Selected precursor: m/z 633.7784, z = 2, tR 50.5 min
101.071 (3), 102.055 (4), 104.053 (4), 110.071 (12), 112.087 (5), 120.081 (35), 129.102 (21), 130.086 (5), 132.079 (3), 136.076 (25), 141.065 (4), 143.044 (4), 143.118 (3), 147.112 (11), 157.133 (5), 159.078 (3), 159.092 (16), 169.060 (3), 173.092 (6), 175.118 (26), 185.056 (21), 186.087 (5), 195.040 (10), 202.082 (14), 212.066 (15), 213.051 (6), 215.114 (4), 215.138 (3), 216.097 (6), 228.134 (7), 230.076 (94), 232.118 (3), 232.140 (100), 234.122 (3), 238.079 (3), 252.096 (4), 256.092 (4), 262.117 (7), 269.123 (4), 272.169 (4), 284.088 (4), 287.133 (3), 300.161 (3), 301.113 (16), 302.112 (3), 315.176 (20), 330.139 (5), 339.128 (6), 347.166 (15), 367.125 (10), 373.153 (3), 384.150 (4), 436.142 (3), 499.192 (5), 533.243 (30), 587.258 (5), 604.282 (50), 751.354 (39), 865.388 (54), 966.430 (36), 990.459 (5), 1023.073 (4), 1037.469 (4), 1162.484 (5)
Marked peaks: 175.118 [y1 +R] | 232.140 [y2 +G] | 347.166 [y3 +N[Deamidated]] | 533.243 [y4 +W] | 604.282 [y5 +A] | 751.354 [y6 +F] | 865.388 [y7 +N] | 966.430 [y8 +T] | 1037.469 [y9 +A] | 230.076 [b2 +DN] | 301.113 [b3 +A] | 215.114 [y2-NH3] | 330.139 [y3-NH3] | 587.258 [y5-NH3] | 212.066 [b2-H2O] | 213.051 [b2-NH3] | 284.088 [b3-NH3] | 384.150 [b4-H2O] | 202.082 [a2] | 173.092 [int(AT)] | 186.087 [int(NA)] | 216.097 [int(TN)] | 234.122 [int(NF-CO)] | 262.117 [int(NF)] | 269.123 [int(NAT-H2O)] | 287.133 [int(NAT)] | 302.112 [int(WN[Deamidated])] | 112.087 [imm R-NH3] | 120.081 [imm F] | 159.092 [imm W]
Call: DNATNFAWN[Deamidated]GR
Estimated confidence: high, 99%
Other possibilities: none
PTMs: deamidation on N9
Calculated monoisotopic mass: 1265.5425 Da
Intensity explained: 73%
Bonds covered: 9 of 10
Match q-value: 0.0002
Protein match: OmpA-like domain-containing protein (HMPREF9195_00885, A0AA87NSX2)

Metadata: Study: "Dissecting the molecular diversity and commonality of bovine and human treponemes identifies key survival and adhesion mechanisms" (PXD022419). Conditions of this sample: material: cell pellet. enzyme=trypsin. Data acquired on Q Exactive.